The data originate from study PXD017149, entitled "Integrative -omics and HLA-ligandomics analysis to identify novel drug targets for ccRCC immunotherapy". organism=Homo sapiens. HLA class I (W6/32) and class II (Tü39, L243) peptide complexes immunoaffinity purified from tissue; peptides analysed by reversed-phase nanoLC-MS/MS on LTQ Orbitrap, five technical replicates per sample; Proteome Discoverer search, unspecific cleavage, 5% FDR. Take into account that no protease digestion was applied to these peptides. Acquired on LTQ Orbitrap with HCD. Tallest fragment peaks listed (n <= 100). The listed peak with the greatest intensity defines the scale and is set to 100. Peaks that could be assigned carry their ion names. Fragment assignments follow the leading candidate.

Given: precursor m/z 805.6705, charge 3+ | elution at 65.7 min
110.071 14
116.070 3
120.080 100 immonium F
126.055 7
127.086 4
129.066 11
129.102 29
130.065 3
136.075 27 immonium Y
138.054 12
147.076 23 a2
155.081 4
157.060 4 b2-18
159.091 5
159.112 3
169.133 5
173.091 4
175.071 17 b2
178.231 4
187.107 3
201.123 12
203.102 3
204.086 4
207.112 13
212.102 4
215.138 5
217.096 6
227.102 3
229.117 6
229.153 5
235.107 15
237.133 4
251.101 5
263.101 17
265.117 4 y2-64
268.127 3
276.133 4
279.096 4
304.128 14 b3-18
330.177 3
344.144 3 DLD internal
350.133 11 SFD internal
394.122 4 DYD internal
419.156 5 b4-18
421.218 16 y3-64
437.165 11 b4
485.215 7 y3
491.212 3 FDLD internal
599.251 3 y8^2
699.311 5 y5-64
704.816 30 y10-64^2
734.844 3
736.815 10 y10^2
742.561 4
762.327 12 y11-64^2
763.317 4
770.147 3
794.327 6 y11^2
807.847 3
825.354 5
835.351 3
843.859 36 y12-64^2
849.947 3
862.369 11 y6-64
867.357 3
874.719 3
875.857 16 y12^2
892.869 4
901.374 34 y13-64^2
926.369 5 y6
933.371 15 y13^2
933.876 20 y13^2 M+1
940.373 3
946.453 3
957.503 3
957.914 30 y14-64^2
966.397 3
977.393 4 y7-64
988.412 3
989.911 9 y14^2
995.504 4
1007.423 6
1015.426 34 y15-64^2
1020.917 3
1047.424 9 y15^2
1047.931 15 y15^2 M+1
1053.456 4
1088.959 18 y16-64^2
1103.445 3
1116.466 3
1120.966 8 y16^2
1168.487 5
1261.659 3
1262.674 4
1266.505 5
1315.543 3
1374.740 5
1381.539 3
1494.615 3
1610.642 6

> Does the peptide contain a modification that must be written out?
Yes, list oxidation on M17.

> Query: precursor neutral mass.
The calculation (m/z − 1.00728) × 3 returns 2413.990 Da.

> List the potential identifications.
SSFDLDYDFQRDYYDRM(ox)Y [very strong]

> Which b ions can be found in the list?
b2 and b4.

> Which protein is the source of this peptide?
Heterogeneous nuclear ribonucleoproteins C1/C2 (HNRNPC, P07910), residues 120 to 137.